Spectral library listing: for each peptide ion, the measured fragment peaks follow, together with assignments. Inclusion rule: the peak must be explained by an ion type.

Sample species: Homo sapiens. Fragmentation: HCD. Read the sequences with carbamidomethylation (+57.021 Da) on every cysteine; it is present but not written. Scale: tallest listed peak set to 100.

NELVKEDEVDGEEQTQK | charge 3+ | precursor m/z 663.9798
147.113: 15 "y1";
187.071: 5 "internal GE";
216.098: 59 "a2";
217.081: 5 "internal ED-CO";
226.082: 37 "b2-H2O";
227.066: 5 "b2-NH3";
228.171: 5 "internal VK";
230.113: 16 "internal QT";
240.100: 5 "internal EQ-H2O";
244.093: 54 "b2";
245.076: 5 "internal ED";
257.161: 16 "y2-H2O";
258.108: 9 "internal EQ";
258.144: 29 "y2-NH3";
275.172: 8 "y2";
302.099: 9 "internal DGE";
340.153: 8 "b3-NH3";
357.177: 78 "b3";
376.220: 43 "y3";
456.244: 8 "b4";
486.272: 5 "y4-H2O";
487.256: 6 "y4-NH3";
502.213: 21 "internal KEDE";
504.278: 20 "y4";
615.311: 8 "y5-H2O";
633.326: 41 "y5";
762.361: 17 "y6";
767.849: 17 "y13++";
817.381: 8 "y14++";
819.382: 74 "y7";
828.409: 7 "b7";
864.921: 8 "y15-H2O++";
916.405: 23 "y8-H2O";
917.393: 17 "y8-NH3";
934.411: 100 "y8";
957.450: 50 "b8";
1277.547: 7 "y11";
1406.585: 7 "y12"
Assignment confidence: almost certain

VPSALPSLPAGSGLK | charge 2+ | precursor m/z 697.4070
129.102: 13 "y1-H2O";
130.086: 4 "y1-NH3";
147.113: 5 "y1";
157.097: 11 "internal PS-CO";
167.082: 16 "internal PS-H2O";
169.134: 16 "a2";
185.092: 17 "internal PS";
197.129: 9 "b2";
226.119: 4 "internal PAG";
238.119: 35 "internal PSA-H2O";
256.129: 45 "internal PSA";
266.149: 7 "b3-H2O";
280.166: 7 "internal LPS-H2O";
284.160: 9 "b3";
298.176: 2 "internal LPS";
313.150: 2 "internal PAGS";
317.219: 5 "y3";
327.202: 12 "a4";
337.187: 12 "b4-H2O";
355.198: 27 "b4";
369.213: 32 "internal PSAL";
370.174: 3 "internal PAGSG";
404.250: 6 "y4";
440.287: 20 "a5";
461.271: 11 "y5";
463.768: 2 "y10++";
468.282: 6 "b5";
483.256: 8 "internal PAGSGL";
532.311: 3 "y6";
611.348: 4 "y7-H2O";
629.362: 65 "y7";
647.875: 2 "y14++";
742.446: 10 "y8";
829.476: 8 "y9";
908.516: 6 "y10-H2O";
926.530: 100 "y10";
1039.618: 10 "y11";
1110.653: 4 "y12";
1197.694: 7 "y13"
Assignment confidence: almost certain

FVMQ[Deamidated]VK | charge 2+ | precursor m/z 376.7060
120.082: 100 "immonium F";
129.103: 18 "y1-H2O";
130.087: 9 "y1-NH3";
147.114: 18 "y1";
203.122: 5 "internal VM-CO";
219.151: 56 "a2";
228.173: 5 "y2-H2O";
231.117: 2 "internal VM";
233.096: 4 "internal MQ[Deamidated]-CO";
246.183: 42 "y2";
247.147: 7 "b2";
261.092: 27 "internal MQ[Deamidated]";
357.215: 9 "y3-H2O";
360.161: 10 "internal VMQ[Deamidated]";
506.268: 37 "y4";
605.335: 11 "y5"
Assignment confidence: highly likely

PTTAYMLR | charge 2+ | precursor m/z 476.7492
136.076: 9 "immonium Y";
145.097: 2 "internal TA-CO";
155.081: 2 "internal TA-H2O";
158.092: 5 "y1-NH3";
171.112: 64 "a2";
173.092: 2 "internal TA";
175.119: 30 "y1";
181.097: 24 "b2-H2O";
199.107: 22 "b2";
207.112: 2 "internal AY-CO";
235.107: 2 "internal AY";
267.115: 2 "internal YM-CO";
271.176: 9 "y2-NH3";
282.144: 18 "b3-H2O";
288.201: 7 "y2";
295.109: 4 "internal YM";
318.145: 2 "internal TAY-H2O";
336.155: 9 "internal TAY";
366.147: 2 "internal AYM";
368.694: 4 "y6-H2O++";
371.190: 2 "b4";
402.216: 9 "y3-NH3";
419.243: 19 "y3";
467.193: 2 "internal TAYM";
565.279: 6 "y4-NH3";
582.306: 48 "y4";
653.343: 48 "y5";
736.380: 6 "y6-H2O";
754.390: 100 "y6";
837.425: 6 "y7-H2O";
855.438: 64 "y7"
Assignment confidence: almost certain

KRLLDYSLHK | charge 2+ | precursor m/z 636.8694
110.072: 21 "immonium H";
129.102: 100 "y1-H2O";
130.087: 9 "y1-NH3";
136.075: 5 "immonium Y";
147.113: 10 "y1";
266.161: 16 "y2-H2O";
284.171: 17 "y2";
380.268: 18 "b3-H2O";
484.284: 4 "y4";
485.771: 3 "y8-H2O++";
494.772: 3 "y8++";
629.342: 4 "y5-H2O";
647.347: 19 "y5";
744.370: 4 "y6-H2O";
762.372: 20 "y6";
875.464: 25 "y7";
970.515: 4 "y8-H2O";
988.536: 20 "y8"
Assignment confidence: highly likely